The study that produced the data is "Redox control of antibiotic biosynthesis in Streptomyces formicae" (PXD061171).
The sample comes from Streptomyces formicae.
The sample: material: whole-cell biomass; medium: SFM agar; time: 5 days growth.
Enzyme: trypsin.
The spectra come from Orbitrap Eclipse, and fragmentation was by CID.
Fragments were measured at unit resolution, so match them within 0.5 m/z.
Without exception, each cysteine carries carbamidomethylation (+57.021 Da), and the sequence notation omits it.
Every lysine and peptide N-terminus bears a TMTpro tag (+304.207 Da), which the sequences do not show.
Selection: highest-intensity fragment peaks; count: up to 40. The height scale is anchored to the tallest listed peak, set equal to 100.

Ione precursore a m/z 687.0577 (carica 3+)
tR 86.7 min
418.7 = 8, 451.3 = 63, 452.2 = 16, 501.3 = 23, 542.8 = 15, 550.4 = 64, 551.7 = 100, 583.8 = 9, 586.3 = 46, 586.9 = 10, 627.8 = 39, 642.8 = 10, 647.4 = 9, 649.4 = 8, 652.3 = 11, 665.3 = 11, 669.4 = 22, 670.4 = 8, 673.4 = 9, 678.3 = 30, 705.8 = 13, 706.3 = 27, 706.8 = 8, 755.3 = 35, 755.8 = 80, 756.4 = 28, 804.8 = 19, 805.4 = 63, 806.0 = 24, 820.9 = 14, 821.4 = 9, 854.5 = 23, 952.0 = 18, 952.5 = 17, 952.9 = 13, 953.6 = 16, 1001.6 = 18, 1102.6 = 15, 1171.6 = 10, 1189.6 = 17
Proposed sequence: TGSAVAFDLDEVVK
Confidence in the match: 0.90
Mods: only the fixed ones; Precursor mass error: +0.9 ppm; Backbone bonds with an ion: 3 of 13; Measured neutral mass: 2058.151 Da
Peak annotations:
mz,ion
451.3,y1
452.2,y1 iso1
550.4,y2 or b3
583.8,b9^2+
649.4,y3
706.3,b11^2+
755.3,y11^2+ or b12^2+
805.4,b13^2+